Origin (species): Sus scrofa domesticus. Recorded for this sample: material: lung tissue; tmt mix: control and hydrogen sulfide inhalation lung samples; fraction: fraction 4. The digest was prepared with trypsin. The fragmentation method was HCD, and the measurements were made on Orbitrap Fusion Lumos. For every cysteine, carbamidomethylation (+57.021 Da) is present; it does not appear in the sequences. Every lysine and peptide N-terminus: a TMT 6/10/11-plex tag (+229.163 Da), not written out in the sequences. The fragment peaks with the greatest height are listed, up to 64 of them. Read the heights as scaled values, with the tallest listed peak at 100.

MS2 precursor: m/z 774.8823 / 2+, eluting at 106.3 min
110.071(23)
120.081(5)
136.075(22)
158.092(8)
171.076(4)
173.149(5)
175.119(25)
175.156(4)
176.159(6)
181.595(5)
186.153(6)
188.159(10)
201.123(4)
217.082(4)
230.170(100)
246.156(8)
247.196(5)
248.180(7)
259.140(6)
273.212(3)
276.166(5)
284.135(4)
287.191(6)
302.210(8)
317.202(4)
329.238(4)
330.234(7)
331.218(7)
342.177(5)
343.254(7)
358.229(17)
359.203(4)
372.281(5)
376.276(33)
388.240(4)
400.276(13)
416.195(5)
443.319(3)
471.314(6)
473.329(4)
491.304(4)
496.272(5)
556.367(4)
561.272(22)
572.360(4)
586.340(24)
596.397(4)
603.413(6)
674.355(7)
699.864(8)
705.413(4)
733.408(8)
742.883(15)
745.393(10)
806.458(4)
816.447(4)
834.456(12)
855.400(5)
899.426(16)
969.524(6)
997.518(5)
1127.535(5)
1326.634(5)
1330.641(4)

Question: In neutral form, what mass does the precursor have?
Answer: From (m/z − 1.00728) × 2 we get 1547.750 Da.

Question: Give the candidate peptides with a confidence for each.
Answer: QLDFTYEM(ox)TR, probability 99%

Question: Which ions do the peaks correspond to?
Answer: 230.170 is cleaved tag, 175.119 is y1, 586.340 is b3, 136.075 is immonium Y, 358.229 is b1, 899.426 is y7-64, 742.883 is precursor-64^2, 834.456 is b5, 733.408 is b4, 158.092 is y1-17, 330.234 is a1, 471.314 is b2, 969.524 is a6, 259.140 is y2-17, 1127.535 is y9-64, 120.081 is immonium F, 997.518 is b6, 276.166 is y2, 359.203 is y3-64, 806.458 is a5, 816.447 is b5-18, 705.413 is a4, 443.319 is a2

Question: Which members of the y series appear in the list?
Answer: y1 and y2.

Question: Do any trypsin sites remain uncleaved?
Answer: None present.

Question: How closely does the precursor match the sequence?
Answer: The calculated m/z is 774.8819, so the error is +0.5 ppm.